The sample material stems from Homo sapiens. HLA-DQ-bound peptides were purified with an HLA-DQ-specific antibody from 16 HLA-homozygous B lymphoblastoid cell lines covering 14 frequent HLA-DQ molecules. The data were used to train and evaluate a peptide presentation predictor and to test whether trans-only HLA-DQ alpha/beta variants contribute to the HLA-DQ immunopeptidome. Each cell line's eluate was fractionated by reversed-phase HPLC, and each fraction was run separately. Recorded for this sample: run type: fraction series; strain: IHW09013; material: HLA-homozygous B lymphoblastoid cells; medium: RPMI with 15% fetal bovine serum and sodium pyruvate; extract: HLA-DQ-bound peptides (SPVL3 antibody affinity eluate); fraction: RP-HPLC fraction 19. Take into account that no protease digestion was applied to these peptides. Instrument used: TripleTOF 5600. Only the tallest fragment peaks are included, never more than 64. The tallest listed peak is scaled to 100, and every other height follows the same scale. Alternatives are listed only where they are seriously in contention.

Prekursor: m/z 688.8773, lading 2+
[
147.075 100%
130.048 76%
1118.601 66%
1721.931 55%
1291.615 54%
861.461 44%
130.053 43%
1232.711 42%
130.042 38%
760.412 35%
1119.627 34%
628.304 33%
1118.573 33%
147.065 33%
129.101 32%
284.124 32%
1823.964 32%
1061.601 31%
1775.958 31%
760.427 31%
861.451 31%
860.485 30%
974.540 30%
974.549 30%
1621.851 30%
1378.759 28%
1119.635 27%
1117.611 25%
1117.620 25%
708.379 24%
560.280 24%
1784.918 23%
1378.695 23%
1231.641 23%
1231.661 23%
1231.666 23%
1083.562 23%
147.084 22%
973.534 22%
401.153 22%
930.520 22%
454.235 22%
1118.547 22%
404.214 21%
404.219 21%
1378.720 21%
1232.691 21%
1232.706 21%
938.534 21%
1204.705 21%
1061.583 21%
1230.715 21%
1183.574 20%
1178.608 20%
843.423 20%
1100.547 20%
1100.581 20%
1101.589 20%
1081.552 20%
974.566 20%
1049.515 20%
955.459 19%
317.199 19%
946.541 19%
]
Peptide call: unknown